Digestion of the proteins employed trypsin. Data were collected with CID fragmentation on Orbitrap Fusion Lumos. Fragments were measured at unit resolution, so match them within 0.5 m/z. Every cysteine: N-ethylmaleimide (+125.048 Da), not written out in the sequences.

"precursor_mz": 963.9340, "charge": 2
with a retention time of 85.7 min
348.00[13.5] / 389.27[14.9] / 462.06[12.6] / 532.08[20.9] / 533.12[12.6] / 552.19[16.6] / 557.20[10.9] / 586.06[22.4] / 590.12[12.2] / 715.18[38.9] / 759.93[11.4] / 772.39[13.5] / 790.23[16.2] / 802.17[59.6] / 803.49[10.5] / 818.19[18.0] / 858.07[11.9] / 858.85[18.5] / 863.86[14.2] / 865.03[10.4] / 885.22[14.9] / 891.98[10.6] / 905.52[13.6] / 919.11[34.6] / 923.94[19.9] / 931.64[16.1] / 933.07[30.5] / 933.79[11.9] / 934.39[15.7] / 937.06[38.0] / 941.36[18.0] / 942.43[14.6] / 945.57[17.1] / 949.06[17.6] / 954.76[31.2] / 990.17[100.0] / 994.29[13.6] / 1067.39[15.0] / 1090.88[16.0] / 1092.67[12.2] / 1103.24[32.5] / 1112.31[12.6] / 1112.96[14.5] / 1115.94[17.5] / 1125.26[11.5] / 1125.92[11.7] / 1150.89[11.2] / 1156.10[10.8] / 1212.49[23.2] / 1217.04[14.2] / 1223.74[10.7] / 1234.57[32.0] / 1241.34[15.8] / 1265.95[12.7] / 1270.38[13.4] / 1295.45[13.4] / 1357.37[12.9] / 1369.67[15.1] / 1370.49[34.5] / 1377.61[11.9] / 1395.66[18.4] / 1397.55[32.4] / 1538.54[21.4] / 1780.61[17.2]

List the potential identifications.
AEESLYMLGMSYYNQK (very high)

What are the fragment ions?
y3+ = 389.27, y4+ = 552.19, y5+ = 715.18, y6+ = 802.17, y14++ = 863.86, y7+ = 933.07, b8+ = 937.06, parent-H2O++ = 954.76, y8+ = 990.17, b9+ = 994.29, y9+ = 1103.24, b10+ = 1125.26, b11+ = 1212.49, y10+ = 1234.57, b12-H2O+ = 1357.37, y11+ = 1397.55, b13+ = 1538.54, b15+ = 1780.61

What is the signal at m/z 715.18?
m/z 715.18 represents y5+, namely the last 5 residues (YYNQK), charge 1+.

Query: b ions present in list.
b8, b9, b10, b11, b13 and b15.

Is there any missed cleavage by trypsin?
Count: 0.